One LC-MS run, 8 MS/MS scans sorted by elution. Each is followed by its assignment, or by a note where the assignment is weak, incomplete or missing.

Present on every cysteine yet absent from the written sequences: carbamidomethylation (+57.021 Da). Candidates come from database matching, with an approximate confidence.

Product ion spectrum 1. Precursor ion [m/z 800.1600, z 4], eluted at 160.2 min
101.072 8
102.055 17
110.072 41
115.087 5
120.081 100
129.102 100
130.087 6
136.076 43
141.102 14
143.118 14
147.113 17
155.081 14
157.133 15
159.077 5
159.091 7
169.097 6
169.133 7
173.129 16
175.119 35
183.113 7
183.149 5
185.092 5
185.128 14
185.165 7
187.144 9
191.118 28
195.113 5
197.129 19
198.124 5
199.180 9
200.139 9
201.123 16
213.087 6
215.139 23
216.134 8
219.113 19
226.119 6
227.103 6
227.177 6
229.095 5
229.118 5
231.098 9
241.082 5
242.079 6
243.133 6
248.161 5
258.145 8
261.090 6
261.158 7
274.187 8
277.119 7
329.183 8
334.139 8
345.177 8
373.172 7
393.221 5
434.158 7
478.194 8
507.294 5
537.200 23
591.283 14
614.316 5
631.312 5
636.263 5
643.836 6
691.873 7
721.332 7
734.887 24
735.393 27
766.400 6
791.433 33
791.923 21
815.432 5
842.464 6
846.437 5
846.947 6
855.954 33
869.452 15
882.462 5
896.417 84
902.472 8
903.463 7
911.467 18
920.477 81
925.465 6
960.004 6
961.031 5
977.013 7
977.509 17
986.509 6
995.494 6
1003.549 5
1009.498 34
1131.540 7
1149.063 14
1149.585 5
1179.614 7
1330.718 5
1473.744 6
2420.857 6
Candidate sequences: {"SKELTTEIDNNIEQ[+0.9840]ISSYKSEITELRR": "90%"}
What each peak is: y15^2+ (920.477), imm Y (136.076), y1 (175.119), y13^2+ (791.433), y14^2+ (855.954), y12^2+ 13C (735.393), y12^2+ (734.887), y15-H2O^2+ (911.467), imm E (102.055), b8 (902.472), b2 (216.134), y5-NH3^2+ (329.183), b3 (345.177), y16^2+ (977.013), b10 (1131.540), y14-H2O^2+ (846.947), y8-NH3 (986.509), y8 (1003.549), b2-H2O (198.124)

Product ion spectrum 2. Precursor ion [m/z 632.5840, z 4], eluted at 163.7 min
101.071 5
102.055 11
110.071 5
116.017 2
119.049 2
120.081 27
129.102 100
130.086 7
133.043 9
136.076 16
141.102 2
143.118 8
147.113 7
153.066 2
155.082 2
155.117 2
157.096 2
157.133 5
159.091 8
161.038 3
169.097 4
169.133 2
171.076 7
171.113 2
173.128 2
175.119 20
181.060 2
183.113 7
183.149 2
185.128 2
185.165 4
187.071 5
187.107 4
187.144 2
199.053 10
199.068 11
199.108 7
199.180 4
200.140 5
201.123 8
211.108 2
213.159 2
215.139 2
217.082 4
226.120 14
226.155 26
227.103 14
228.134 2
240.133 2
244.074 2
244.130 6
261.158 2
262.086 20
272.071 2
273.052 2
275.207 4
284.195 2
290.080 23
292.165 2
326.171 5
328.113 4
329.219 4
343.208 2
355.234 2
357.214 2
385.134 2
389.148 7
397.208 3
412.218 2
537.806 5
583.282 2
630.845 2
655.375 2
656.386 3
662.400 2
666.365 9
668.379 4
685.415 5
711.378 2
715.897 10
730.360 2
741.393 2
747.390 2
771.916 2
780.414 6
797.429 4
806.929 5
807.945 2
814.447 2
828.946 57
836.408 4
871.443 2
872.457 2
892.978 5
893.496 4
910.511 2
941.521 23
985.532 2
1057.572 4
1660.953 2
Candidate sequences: {"CEVSGIPKPEVAWFLEGTPVRR": "99%"}
What each peak is: y14^2+ (828.946), imm F (120.081), y16^2+ (941.521), b2 (290.080), a2 (262.086), y1 (175.119), int VSG-H2O (226.120), imm E (102.055), y12^2+ (715.897), a1 (133.043), y11^2+ (666.365), imm W (159.091), b3 (389.148), y13^2+ (780.414), int VSG (244.130), int PEV (326.171), y6 (685.415), y9^2+ (537.806), y7-NH3 (797.429), y6-NH3 (668.379), y9-NH3 (1057.572), int PEVA (397.208), y6^2+ (343.208), y10^2+ (630.845), y8-NH3 (910.511), b2-H2O (272.071), y7 (814.447), int VSGI (357.214)

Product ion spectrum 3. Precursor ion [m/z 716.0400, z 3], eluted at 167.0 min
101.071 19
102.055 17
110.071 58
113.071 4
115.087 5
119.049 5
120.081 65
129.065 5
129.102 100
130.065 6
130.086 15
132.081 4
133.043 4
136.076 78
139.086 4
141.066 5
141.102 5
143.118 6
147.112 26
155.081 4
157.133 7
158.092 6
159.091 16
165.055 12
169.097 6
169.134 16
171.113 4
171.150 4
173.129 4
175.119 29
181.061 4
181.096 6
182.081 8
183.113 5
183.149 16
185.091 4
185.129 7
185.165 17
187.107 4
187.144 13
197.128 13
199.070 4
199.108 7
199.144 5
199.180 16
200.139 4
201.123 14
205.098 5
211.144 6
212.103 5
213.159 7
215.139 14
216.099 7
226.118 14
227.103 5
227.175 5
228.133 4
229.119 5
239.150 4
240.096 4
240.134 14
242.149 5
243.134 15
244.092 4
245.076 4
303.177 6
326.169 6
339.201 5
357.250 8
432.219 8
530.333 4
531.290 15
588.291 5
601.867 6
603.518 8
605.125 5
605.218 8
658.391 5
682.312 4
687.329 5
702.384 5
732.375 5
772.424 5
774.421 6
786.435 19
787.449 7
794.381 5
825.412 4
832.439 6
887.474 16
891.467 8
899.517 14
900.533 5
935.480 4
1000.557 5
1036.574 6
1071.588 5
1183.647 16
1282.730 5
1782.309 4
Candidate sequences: {"KQDYEQAVFHLQQLLER via the M+1 peak": "90%"}
What each peak is: imm Y (136.076), b2-H2O^2+ (120.081), imm H (110.071), y1 (175.119), y6 (786.435), imm Q (101.071), imm E (102.055), y9 (1183.647), y14^2+ (887.474), y7 (899.517), b2-NH3 (240.134), y1-NH3 (158.092), y8 (1036.574), y10 (1282.730), y5 (658.391), b2-H2O (239.150), y4 (530.333)

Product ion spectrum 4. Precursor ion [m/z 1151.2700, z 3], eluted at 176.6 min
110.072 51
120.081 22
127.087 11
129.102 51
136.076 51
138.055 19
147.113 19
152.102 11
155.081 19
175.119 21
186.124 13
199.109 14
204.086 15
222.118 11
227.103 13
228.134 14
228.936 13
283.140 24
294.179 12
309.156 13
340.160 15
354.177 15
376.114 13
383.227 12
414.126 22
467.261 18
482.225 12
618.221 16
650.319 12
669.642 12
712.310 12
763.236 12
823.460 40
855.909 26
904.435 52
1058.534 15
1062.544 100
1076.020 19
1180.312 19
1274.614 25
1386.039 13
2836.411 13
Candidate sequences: {"KVEPGQAIPLTAVPGQGPPPGGQPDPELLQFCR via the M+1 peak": "60%"}
What each peak is: y8 (1062.544), y16^2+ (904.435), b8 (823.460), y15^2+ (855.909), y10 (1274.614), int PGQ (283.140), imm F (120.081), y1 (175.119), int PGQAI (467.261), int PGQA (354.177), int PGQG (340.160), int PPGG (309.156), int PLTA (383.227), y3 (482.225)

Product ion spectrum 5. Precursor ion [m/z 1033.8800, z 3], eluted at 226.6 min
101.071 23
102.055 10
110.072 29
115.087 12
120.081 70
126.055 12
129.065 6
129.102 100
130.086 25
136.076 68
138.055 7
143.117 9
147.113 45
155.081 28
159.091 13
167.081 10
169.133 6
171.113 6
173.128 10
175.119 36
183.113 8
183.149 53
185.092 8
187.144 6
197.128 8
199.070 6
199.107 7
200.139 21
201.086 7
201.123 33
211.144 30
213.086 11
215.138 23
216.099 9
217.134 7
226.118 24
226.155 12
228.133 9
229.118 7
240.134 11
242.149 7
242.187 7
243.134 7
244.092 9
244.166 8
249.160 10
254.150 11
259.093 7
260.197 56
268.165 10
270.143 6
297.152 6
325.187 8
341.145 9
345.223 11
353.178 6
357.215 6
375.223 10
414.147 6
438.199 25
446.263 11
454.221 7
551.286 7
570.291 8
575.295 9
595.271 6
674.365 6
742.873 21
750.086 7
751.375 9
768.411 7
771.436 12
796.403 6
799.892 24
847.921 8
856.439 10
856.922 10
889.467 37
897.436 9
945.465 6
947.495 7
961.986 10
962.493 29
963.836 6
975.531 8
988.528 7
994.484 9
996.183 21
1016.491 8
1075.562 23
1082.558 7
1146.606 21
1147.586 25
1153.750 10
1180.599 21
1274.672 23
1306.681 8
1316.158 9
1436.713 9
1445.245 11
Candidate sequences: {"LPPQDFLDRLSSLDN[+0.9840]LKASVSQVEADLK": "90%", "LPPQDFLDRLSSLDNLKASVSQVEADLK via the M+1 peak": "5%"}
What each peak is for the first candidate: y1-H2O (129.102), imm F (120.081), y2 (260.197), a2 (183.149), y1 (147.113), y8 (889.467), b2 (211.144), int PPQD (438.199), y1-NH3 (130.086), imm Q (101.071), y10 (1075.562), y12 (1274.672), y11 (1146.606), y27^3+ (996.183), y26^2+ (1445.245), y4 (446.263), imm E (102.055), y3 (375.223), b15^2+ (856.922), y5 (575.295), int PQD (341.145), y26-NH3^2+ (1436.713), b15-H2O^2+ (847.921), y9 (988.528), b9 (1082.558), b5 (551.286), y2-H2O (242.187), y26^3+ (963.836), y6 (674.365), y3-H2O (357.215)

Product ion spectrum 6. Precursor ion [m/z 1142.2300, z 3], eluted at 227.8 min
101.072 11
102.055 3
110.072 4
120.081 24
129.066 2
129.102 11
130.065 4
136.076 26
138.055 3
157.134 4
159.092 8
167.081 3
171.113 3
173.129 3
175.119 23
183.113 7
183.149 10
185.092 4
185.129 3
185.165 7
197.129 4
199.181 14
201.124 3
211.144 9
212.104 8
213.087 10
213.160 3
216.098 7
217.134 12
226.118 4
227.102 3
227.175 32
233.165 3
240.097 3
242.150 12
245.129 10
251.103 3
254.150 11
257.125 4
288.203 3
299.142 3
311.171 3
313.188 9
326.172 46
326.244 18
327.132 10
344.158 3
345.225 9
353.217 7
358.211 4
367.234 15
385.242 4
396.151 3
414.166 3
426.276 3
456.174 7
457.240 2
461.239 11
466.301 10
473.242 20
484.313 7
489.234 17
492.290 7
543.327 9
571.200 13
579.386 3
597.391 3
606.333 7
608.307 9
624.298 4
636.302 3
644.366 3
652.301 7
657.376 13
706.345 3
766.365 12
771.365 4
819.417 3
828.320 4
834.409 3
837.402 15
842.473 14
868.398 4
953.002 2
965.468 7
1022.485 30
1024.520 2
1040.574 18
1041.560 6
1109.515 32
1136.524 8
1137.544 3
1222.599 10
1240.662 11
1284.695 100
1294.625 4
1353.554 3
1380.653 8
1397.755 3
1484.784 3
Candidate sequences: {"LLVISAPNDEDWAYSQQLSALSGQACNFGLR via the M+1 peak": "90%"}
What each peak is: b2 (227.175), y10 (1109.515), y9 (1022.485), imm Y (136.076), imm F (120.081), y1 (175.119), b3 (326.244), y7 (837.402), a2 (199.181), int PNDED (571.200), y6 (766.365), imm Q (101.072), y11 (1222.599), int PND (327.132), y3 (345.225), imm W (159.092), y5 (606.333), int PNDE (456.174), y8 (965.468), y4 (492.290), int GQA (257.125), int LSAL (385.242), int SQQ (344.158), y2 (288.203), b6-H2O (579.386), b6 (597.391), imm E (102.055), int SQQL (457.240)

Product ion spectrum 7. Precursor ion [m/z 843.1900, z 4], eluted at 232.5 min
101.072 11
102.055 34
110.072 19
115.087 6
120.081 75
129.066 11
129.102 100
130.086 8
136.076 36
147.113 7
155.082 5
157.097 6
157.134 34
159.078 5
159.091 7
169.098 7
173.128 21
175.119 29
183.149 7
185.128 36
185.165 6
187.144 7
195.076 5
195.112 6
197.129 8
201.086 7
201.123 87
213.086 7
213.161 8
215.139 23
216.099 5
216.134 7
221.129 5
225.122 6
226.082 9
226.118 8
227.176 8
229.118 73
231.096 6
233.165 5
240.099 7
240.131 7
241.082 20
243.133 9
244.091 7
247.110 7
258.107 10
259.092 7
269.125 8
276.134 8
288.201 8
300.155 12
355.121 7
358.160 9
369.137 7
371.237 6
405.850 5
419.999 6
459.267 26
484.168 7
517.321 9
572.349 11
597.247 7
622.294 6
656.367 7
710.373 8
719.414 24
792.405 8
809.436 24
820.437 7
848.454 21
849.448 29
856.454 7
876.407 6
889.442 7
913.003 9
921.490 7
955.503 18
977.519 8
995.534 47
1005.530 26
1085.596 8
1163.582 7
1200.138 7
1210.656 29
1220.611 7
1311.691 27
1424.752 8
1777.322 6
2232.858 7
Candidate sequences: {"VEEEQDLKFQIGELANTLTSKFEFLGINR via the M+1 peak": "55%", "VEEEQDLKFQIGELAN[+0.9840]TLTSKFEFLGINR": "20%", "VEEEQDLKFQ[+0.9840]IGELANTLTSKFEFLGINR": "10%"}
What each peak is for the first candidate: a2 (201.123), imm F (120.081), b2 (229.118), y8 (995.534), imm E (102.055), y10 (1210.656), y1 (175.119), y11 (1311.691), y4 (459.267), y18^2+ (1005.530), y6 (719.414), y7 (848.454), int IGE (300.155), imm Q (101.072), y5 (572.349), b3 (358.160), y8-H2O (977.519), b5-H2O (597.247), y14^2+ (820.437), y11^2+ (656.367)

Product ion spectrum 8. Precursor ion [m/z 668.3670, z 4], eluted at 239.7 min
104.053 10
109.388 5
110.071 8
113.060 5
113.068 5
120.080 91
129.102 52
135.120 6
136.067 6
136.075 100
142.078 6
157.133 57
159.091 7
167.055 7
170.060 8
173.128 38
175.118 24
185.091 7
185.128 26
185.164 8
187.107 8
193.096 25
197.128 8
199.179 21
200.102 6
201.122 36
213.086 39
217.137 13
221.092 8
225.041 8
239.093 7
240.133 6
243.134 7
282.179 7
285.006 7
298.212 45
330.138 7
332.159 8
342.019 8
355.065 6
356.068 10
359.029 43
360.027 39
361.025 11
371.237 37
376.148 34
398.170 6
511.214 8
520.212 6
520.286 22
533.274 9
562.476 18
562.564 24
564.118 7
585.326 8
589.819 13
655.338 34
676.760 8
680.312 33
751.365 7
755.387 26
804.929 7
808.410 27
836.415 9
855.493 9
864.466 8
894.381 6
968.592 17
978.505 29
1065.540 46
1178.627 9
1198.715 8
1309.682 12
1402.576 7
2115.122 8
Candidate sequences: {"ALLLPDYYLVTVMLSGIKCPTFR": "99%"}
What each peak is: imm Y (136.075), imm F (120.080), a2 (157.133), y9 (1065.540), b3 (298.212), int PD (213.086), int VT-CO (173.128), int VT (201.122), int PDY (376.148), y11^2+ (655.338), y5 (680.312), y8 (978.505), y6 (808.410), b2 (185.128), y13^2+ (755.387), y1 (175.118), y4 (520.286), y10^2+ (589.819), y11 (1309.682), imm M (104.053), y10 (1178.627), y9^2+ (533.274), y14^2+ (804.929), int PDYYLV (751.365), int PD-CO (185.091)

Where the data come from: The sample under study is from Homo sapiens. Sample conditions: material: primary fibroblasts; treatment: untreated control; extract: nuclear protein fraction; method: LC-MS/MS Q Exactive, data-dependent, label-free. The protease here was trypsin. Fragmentation mode: HCD.